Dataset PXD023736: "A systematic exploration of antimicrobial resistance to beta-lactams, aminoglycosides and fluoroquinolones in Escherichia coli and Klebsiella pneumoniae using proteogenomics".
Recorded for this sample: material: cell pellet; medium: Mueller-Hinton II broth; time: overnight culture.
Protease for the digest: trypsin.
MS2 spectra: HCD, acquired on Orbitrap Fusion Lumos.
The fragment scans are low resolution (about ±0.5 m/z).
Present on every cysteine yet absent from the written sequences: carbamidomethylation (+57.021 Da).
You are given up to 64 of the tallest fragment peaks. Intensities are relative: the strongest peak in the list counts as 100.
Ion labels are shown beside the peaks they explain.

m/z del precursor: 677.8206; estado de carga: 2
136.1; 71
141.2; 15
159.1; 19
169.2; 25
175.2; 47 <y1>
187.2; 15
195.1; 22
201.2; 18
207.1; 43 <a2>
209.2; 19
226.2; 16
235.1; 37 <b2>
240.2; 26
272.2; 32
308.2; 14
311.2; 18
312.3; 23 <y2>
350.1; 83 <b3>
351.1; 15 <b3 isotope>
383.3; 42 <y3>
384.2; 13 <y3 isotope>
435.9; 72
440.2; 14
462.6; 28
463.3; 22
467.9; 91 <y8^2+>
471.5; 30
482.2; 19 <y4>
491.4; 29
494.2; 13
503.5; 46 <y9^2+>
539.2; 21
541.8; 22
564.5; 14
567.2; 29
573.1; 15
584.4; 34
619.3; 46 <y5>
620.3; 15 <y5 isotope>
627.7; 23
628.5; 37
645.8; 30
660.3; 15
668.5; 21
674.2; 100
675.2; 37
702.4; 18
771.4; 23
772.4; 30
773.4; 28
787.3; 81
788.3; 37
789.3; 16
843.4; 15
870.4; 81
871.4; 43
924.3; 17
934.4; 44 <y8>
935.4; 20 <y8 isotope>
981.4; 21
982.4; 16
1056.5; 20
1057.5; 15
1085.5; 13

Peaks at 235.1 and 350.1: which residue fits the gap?
A difference of 115.0 is observed; it matches aspartate (D), residue mass 115.0.

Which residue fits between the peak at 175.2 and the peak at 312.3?
The spacing of 137.1 matches histidine (H), whose residue mass is 137.1.

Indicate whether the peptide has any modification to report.
Yes. On the peptide: oxidation on M7.

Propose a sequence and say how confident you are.
- YADAPAM[+15.9949]HVAHR (confidence 0.99)

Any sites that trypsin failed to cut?
Zero.